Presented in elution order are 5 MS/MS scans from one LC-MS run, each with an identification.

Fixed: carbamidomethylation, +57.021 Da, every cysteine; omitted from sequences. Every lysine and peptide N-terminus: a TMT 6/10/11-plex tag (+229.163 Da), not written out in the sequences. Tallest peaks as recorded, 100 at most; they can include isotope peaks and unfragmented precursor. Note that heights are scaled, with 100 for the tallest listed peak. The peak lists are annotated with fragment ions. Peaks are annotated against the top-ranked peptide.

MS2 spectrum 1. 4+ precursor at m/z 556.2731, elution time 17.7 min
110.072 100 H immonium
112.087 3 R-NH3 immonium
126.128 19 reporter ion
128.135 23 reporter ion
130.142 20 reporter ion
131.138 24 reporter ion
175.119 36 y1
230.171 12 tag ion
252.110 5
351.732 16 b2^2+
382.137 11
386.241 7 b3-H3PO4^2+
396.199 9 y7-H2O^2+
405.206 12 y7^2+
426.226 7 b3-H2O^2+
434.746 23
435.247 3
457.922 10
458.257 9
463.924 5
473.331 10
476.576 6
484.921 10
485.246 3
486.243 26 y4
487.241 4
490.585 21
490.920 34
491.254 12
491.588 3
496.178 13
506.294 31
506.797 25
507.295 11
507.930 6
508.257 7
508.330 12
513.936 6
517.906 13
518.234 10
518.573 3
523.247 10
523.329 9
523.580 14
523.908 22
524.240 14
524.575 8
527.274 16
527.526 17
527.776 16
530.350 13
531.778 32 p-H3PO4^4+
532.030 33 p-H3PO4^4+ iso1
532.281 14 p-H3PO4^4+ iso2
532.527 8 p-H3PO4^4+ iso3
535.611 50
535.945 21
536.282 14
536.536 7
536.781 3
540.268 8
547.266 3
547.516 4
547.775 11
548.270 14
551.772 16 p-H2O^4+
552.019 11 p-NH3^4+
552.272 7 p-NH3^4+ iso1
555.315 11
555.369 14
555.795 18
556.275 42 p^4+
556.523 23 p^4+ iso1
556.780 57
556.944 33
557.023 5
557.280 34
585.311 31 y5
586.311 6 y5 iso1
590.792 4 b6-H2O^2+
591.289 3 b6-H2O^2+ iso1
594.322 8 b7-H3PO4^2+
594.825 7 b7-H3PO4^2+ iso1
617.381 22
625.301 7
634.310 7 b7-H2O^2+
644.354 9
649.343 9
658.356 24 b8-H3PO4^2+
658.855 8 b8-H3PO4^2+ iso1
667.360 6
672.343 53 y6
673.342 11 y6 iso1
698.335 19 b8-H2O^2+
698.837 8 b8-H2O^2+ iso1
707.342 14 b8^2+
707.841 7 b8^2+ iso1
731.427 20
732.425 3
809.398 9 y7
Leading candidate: KDS(ph)QNSSQHSVSSHR (confidence 95%)

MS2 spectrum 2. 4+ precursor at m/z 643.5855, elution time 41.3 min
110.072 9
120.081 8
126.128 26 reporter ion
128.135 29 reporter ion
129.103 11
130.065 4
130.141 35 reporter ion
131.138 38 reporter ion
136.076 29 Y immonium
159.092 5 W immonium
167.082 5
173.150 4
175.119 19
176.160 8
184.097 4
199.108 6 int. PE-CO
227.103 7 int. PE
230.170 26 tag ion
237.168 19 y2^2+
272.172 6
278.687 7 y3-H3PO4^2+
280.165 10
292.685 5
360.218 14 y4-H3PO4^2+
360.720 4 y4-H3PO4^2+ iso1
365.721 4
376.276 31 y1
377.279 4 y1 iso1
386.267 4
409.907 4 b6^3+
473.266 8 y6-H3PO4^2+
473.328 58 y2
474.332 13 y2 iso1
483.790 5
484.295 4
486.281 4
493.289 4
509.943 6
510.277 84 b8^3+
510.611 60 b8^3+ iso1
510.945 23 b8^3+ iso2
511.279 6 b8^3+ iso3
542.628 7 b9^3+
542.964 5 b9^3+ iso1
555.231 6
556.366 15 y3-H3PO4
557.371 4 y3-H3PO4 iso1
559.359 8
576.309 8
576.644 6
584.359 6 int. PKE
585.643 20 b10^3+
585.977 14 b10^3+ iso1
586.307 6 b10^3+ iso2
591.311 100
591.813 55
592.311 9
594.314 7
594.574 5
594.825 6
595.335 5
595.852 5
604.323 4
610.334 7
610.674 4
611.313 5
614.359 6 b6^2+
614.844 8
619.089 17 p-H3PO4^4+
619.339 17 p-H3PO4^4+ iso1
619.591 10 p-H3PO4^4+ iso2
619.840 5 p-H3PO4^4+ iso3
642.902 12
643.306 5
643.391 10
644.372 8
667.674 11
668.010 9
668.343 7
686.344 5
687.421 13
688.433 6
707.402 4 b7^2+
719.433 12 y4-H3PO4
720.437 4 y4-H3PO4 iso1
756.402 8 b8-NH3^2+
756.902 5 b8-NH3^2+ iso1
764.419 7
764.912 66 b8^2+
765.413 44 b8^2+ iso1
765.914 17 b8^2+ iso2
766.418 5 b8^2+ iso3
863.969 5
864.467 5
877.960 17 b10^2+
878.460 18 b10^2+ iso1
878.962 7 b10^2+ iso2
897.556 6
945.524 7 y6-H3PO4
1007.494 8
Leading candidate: RPKEEEWDPEYT(ph)PK (confidence 99%)

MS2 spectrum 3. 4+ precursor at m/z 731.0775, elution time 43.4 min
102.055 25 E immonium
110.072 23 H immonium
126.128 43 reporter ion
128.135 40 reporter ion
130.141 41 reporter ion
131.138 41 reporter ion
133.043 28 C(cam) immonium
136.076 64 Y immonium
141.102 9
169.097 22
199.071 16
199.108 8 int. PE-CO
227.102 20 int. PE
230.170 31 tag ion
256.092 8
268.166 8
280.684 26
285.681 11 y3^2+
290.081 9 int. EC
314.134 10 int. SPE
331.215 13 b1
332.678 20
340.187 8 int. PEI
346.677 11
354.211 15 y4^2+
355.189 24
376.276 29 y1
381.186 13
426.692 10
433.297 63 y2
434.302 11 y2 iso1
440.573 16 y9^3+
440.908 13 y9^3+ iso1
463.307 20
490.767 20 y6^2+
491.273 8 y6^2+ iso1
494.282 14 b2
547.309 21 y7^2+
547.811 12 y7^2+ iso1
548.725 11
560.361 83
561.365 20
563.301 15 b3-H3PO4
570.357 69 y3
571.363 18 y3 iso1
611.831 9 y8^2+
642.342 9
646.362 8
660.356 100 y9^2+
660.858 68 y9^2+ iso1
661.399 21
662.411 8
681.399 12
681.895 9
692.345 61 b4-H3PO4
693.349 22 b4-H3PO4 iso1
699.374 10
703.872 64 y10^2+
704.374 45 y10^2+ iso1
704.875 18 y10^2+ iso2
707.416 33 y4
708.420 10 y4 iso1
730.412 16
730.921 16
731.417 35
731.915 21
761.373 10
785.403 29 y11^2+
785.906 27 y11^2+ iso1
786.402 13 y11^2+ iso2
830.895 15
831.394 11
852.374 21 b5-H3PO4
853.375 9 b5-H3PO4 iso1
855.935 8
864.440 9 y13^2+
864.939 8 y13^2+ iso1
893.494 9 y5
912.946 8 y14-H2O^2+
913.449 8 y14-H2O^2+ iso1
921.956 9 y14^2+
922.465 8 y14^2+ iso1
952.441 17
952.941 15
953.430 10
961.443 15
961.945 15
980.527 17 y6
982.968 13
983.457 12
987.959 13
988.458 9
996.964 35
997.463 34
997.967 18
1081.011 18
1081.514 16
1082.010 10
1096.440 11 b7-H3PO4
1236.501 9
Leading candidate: TYS(ph)ECEDGTYSPEISWHHGK (confidence 99%)

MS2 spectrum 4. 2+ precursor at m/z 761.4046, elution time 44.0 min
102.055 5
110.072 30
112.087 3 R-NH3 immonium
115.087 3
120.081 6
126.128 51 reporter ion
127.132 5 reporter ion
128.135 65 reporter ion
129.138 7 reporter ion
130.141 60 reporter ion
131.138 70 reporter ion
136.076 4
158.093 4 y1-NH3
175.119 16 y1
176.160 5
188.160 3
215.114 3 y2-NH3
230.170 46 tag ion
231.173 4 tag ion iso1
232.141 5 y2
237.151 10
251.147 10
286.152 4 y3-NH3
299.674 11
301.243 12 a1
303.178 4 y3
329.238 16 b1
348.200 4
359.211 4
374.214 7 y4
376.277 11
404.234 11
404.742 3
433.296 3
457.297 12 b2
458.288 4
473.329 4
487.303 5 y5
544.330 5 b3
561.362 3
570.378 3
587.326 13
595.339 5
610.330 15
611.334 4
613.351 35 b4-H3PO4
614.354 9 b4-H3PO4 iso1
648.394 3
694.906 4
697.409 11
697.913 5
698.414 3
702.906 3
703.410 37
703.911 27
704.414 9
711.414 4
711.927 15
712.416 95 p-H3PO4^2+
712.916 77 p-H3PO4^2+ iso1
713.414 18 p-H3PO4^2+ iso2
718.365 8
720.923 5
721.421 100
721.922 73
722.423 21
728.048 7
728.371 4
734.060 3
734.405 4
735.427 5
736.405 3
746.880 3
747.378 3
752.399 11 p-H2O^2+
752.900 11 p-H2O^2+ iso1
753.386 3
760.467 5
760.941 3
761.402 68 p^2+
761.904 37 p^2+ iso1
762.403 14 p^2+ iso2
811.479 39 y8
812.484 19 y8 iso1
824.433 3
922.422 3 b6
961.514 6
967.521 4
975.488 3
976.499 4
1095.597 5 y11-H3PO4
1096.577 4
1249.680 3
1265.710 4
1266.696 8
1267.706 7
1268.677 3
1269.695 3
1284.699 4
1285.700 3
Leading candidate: VQSS(ph)PNLLAAGR (confidence 99%)

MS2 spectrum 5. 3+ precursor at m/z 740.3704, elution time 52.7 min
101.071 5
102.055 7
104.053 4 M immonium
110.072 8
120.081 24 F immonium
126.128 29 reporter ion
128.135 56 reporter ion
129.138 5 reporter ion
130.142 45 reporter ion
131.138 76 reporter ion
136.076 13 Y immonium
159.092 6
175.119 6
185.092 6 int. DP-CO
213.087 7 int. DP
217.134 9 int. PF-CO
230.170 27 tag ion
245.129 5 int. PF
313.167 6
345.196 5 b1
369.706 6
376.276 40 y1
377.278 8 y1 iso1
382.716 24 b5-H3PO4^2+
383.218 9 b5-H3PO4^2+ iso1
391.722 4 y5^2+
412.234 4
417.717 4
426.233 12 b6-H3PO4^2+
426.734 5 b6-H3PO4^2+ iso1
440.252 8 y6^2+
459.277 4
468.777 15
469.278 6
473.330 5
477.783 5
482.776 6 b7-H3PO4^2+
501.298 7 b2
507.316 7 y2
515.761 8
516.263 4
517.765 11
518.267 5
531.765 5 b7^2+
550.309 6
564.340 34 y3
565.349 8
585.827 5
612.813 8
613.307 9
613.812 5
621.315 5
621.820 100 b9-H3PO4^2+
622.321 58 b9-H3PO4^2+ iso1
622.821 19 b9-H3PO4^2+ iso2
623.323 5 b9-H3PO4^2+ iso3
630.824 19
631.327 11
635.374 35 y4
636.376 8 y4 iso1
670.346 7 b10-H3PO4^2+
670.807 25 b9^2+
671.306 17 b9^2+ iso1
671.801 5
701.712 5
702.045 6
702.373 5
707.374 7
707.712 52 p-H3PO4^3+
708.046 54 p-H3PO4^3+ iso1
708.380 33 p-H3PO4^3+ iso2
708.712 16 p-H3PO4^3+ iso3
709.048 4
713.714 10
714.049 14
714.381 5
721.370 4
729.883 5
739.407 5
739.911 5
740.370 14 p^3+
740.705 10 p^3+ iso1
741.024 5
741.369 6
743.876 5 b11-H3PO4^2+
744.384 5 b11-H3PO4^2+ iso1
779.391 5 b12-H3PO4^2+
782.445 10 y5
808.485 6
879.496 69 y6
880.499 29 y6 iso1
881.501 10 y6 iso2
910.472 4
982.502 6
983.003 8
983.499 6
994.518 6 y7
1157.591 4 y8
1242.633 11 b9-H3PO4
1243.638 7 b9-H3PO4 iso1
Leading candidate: DRPPS(ph)SIYDPFAGMK (confidence 98%)

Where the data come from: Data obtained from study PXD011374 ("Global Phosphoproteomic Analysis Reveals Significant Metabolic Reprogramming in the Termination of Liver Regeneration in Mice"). Taxonomy: Mus musculus. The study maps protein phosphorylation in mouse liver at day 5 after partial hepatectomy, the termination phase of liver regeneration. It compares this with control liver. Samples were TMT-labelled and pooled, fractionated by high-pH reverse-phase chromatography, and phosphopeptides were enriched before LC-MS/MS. Digestion enzyme: trypsin. Data were collected with HCD fragmentation on Q Exactive Plus.